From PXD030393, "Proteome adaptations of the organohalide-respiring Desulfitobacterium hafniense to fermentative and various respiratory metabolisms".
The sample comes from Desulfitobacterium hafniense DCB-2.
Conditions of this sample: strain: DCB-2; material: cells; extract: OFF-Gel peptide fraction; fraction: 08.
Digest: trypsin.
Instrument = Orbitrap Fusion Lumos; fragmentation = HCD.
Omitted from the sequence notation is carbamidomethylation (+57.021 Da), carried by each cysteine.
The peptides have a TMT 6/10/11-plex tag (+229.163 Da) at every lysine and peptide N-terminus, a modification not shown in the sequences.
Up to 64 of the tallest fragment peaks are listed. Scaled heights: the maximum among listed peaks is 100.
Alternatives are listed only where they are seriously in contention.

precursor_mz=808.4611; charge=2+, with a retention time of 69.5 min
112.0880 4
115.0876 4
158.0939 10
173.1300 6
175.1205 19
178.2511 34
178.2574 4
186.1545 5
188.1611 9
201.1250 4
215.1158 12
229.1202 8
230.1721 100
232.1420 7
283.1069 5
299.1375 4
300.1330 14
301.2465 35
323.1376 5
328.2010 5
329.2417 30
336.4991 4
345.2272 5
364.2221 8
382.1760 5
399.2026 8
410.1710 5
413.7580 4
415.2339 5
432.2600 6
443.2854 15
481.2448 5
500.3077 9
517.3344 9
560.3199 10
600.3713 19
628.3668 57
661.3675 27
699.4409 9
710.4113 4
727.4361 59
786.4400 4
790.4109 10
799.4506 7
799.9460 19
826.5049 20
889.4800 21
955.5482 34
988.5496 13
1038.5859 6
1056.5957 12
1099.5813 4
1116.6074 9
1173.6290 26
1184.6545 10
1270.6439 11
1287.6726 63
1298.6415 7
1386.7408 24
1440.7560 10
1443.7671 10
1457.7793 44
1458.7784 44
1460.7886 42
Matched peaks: 112.0880 imm R-NH3 | 158.0939 y1-NH3 | 173.1300 int. SL-CO | 175.1205 y1 | 201.1250 int. SL | 215.1158 y2-NH3 | 229.1202 int. VE | 230.1721 cleaved tag | 232.1420 y2 | 300.1330 int. NGQ | 301.2465 a1 | 328.2010 y3-NH3 | 329.2417 b1 | 345.2272 y3 | 399.2026 int. NGQV | 415.2339 y4-NH3 | 432.2600 y4 | 443.2854 b2 | 500.3077 b3 | 560.3199 y5 | 600.3713 a4 | 628.3668 b4 | 661.3675 y6 | 699.4409 a5 | 710.4113 b5-NH3 | 727.4361 b5 | 790.4109 y7 | 799.4506 precursor-H2O++ | 799.9460 precursor-NH3++ | 826.5049 b6 | 889.4800 y8 | 955.5482 b7 | 988.5496 y9 | 1038.5859 b8-H2O | 1056.5957 b8 | 1099.5813 y10-NH3 | 1116.6074 y10 | 1173.6290 y11 | 1184.6545 b9 | 1270.6439 y12-NH3 | 1287.6726 y12
Candidate peptides:
1. VNGQVVETQSLGR | 99%
Mods: only the fixed ones
Formula: C65[13C]4H119N20[15N]O23
Precursor error: +11.4 ppm
Bond coverage: 12 of 12
Source protein: VanW family protein (Dhaf_4437, B8FVP0)
Position in protein: 418-430
Organism: Desulfitobacterium hafniense